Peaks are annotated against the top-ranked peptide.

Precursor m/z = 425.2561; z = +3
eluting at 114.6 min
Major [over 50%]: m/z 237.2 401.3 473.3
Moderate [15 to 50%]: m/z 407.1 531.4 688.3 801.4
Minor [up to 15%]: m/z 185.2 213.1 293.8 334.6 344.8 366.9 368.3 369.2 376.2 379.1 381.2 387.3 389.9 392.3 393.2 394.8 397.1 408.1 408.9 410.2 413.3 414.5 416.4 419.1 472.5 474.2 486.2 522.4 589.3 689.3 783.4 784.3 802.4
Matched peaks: y1 +K(+229.16) (376.2) | y2 +P (473.3) | y2++ (237.2) | y3++ +L (293.8) | y5++ +SD (394.8) | y8++ +SSV (531.4) | b2 +LV (213.1) | b4 +SS (387.3) | b5 +V (486.2) | b7 +SD (688.3) | b7++ (344.8) | b8 +L (801.4) | b8++ (401.3) | b4-H2O (369.2) | b8-H2O (783.4) | b8-H2O++ (392.3) | a2 (185.2) | y2 M+1 (474.2) | b7 M+1 (689.3) | b8-H2O M+1 (784.3) | b8 M+1 (802.4)
Assignment: LVSSVSDLPK(+229.16)
Chance of being right: 99%
Mods: a TMT 6/10/11-plex tag on K10
Error: -2.1 ppm
Bonds covered: 6 of 9

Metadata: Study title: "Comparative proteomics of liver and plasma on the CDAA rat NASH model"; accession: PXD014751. Derived from Rattus norvegicus. Experimental condition: strain: Han Wistar (RjHan:WI); time: 12 weeks on diet; diet: CDAA and CSAA animals mixed in one TMT plex. Digestion protease: trypsin. The mass spectrometer used was Orbitrap Fusion Lumos, with CID as the fragmentation method. Expect fragment mass errors of up to 0.5 m/z.